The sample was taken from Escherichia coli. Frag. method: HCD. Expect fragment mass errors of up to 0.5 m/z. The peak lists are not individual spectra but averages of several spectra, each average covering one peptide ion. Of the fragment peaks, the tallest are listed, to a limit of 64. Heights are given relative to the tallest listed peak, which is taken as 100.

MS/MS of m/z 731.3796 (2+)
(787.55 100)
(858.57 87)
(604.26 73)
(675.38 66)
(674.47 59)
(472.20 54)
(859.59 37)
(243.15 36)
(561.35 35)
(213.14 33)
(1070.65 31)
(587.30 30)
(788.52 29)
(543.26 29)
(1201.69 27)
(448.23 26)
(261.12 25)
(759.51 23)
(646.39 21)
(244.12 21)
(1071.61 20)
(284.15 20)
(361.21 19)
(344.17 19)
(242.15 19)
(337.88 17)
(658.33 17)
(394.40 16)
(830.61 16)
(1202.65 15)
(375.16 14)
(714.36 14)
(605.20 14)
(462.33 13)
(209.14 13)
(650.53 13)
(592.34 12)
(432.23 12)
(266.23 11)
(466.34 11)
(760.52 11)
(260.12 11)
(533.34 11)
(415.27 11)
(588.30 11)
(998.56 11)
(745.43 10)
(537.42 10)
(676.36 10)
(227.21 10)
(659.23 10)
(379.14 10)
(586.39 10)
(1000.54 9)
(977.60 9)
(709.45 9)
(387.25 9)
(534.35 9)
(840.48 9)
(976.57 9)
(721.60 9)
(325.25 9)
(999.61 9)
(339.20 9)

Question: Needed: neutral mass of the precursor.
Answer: The m/z less the proton mass (1.00728), all multiplied by 2, is 1460.745 Da.

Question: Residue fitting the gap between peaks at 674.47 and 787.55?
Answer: Gap of 113.08 observed, consistent with residue mass 113.08 for leucine or isoleucine (L/I).

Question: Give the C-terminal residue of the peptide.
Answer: Residue: asparagine (N).

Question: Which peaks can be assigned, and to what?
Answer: 261.12 = y2 +QN, 604.26 = y5 +PDM, 675.38 = y6 +A, 1000.54 = y9 +VLI, 209.14 = b2 +HA, 266.23 = b3 +G, 462.33 = b5 +PV, 561.35 = b6 +V, 674.47 = b7 +L, 787.55 = b8 +I, 858.57 = b9 +A, 1070.65 = b11 +PD, 1201.69 = b12 +M, 243.15 = y2-H2O, 375.16 = y3-NH3, 587.30 = y5-NH3, 658.33 = y6-NH3, 543.26 = b6-H2O, 840.48 = b9-H2O, 533.34 = a6, 759.51 = a8, 830.61 = a9, 588.30 = y5-NH3+i, 605.20 = y5+i, 676.36 = y6+i, 859.59 = b9+i, 1071.61 = b11+i, 1202.65 = b12+i

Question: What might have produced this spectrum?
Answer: HAGPVVLIAPDMQN
ID confidence: 99%

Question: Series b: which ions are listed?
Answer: b2, b3, b5, b6, b7, b8, b9, b11 and b12.

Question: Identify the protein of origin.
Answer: Transcription-repair-coupling factor (mfd, P30958), residues 38 to 51.

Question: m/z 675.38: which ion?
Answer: Peak at m/z 675.38, assigned y6: the last 6 residues (APDMQN), charge 1+.